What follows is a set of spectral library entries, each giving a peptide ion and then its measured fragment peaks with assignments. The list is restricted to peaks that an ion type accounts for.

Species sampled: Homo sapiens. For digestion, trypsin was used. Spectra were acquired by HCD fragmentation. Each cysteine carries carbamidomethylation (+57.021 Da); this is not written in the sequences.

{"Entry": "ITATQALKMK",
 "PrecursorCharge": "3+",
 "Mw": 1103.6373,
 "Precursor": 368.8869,
 "msms": [[129.103, 75, "y1-H2O"], [130.087, 27, "y1-NH3"], [145.098, 100, "TA-CO internal"], [147.113, 40, "y1"], [155.082, 17, "TA-H2O internal"], [173.093, 72, "TA internal"], [187.145, 50, "a2"], [197.129, 27, "b2-H2O"], [215.140, 27, "b2"], [230.114, 30, "TQ internal"], [278.154, 38, "y2"], [283.142, 16, "ATQ-H2O internal"], [301.152, 25, "ATQ internal"], [351.207, 29, "y6-NH3++"], [406.251, 32, "y3"], [410.243, 55, "y7++"], [436.755, 19, "y8-H2O++"], [445.762, 44, "y8++"], [487.278, 22, "y9-H2O++"], [496.286, 37, "y9++"], [519.334, 40, "y4"], [590.372, 96, "y5"], [701.407, 36, "y6-NH3"], [718.431, 57, "y6"], [819.478, 71, "y7"]]}
Est. probability: 0.99

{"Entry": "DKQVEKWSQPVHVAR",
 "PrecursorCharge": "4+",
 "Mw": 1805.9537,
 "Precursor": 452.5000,
 "msms": [[110.072, 22, "Imm-H"], [143.118, 12, "VA-CO internal"], [159.092, 30, "Imm-W"], [171.113, 13, "VA internal"], [175.119, 19, "y1"], [216.098, 14, "SQ internal"], [226.119, 37, "b2-H2O"], [241.645, 12, "y4++"], [244.130, 16, "b2"], [246.156, 16, "y2"], [339.706, 11, "y6++"], [345.225, 46, "y3"], [357.214, 6, "VEK internal"], [372.187, 9, "b3"], [447.251, 8, "y8++"], [471.257, 11, "b4"], [482.284, 100, "y4"], [531.779, 6, "y9-NH3++"], [540.288, 6, "y9++"], [565.287, 9, "b9++"], [581.352, 7, "y5"], [600.301, 11, "b5"], [678.405, 65, "y6"], [728.397, 6, "b6"]]}
Est. probability: 0.90

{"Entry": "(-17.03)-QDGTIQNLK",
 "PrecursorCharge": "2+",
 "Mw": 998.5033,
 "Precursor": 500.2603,
 "msms": [[129.103, 28, "y1-H2O"], [130.087, 22, "y1-NH3"], [131.082, 21, "GT-CO internal"], [147.113, 40, "y1"], [159.076, 14, "GT internal"], [227.067, 29, "b2"], [242.151, 13, "IQ internal"], [243.110, 14, "QN internal"], [260.198, 25, "y2"], [356.194, 29, "IQN internal"], [357.213, 15, "y3-NH3"], [367.126, 93, "b4-H2O"], [374.241, 58, "y3"], [378.224, 19, "y7-H2O++"], [385.135, 68, "b4"], [480.208, 10, "b5-H2O"], [484.289, 50, "y4-H2O"], [485.274, 94, "y4-NH3"], [502.299, 95, "y4"], [615.385, 100, "y5"]]}
Est. probability: 0.99

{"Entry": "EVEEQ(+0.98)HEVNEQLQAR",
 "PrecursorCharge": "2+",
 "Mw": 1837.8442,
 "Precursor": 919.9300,
 "msms": [[110.071, 5, "Imm-H"], [175.118, 31, "y1"], [201.124, 8, "a2"], [211.108, 6, "b2-H2O"], [246.155, 49, "y2"], [259.092, 16, "EE internal"], [267.109, 8, "Q(+0.98)H internal"], [340.148, 8, "b3-H2O"], [358.159, 12, "b3"], [374.215, 38, "y3"], [388.134, 7, "EEQ(+0.98) internal"], [396.152, 11, "EQ(+0.98)H internal"], [487.300, 32, "y4"], [615.358, 70, "y5"], [735.302, 16, "b6-H2O"], [744.403, 14, "y6"], [753.297, 15, "b6"], [858.443, 83, "y7"], [882.347, 50, "b7"], [910.926, 100, "precursor-H2O++"], [957.511, 93, "y8"], [981.421, 44, "b8"], [1086.560, 84, "y9"], [1223.612, 64, "y10"]]}
Est. probability: 0.99